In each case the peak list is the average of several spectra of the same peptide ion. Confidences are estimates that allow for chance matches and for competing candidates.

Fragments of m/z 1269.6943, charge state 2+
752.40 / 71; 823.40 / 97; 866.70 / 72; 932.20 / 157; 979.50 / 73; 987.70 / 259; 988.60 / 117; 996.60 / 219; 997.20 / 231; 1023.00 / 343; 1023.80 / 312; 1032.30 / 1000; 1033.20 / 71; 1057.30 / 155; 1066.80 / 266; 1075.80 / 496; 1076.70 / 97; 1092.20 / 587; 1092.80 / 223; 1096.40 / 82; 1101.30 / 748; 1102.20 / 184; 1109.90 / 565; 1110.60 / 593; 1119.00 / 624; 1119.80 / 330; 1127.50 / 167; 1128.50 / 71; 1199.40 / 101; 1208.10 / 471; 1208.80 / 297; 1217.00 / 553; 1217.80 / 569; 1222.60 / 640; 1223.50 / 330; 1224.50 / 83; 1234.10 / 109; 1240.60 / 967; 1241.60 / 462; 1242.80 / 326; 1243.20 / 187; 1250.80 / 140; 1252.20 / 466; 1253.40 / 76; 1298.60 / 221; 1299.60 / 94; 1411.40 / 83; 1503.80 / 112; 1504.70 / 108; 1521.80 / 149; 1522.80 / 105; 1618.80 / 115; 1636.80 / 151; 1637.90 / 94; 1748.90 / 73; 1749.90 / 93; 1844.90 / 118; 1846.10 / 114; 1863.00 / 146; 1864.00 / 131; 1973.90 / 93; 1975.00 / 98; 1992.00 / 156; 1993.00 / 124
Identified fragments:
b14-H2O++: 752.40
b9-H2O: 996.60
b19++: 1032.30
b20++: 1075.80
b10: 1127.50
b10 13C: 1128.50
b11-H2O: 1222.60
b11-H2O 13C: 1223.50
b11: 1240.60
b11 13C: 1241.60
y13: 1298.60
y13 13C: 1299.60
b14-H2O: 1503.80
b14-H2O 13C: 1504.70
b14: 1521.80
b14 13C: 1522.80
b15-H2O: 1618.80
b15: 1636.80
b15 13C: 1637.90
y17: 1748.90
b16: 1749.90
b17: 1863.00
b17 13C: 1864.00
b18: 1992.00
b18 13C: 1993.00
Peptide matches:
  EHILPSLSHLLPALDLLEASSPVS: 99%
Mods: none; Molecular formula: C115H188N28O36; Share of listed intensity explained: 38%; Bonds covered: 10 of 23

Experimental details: Source species: Rattus norvegicus. Fragmentation | CID. MS2 resolution: low (0.5 m/z tolerance).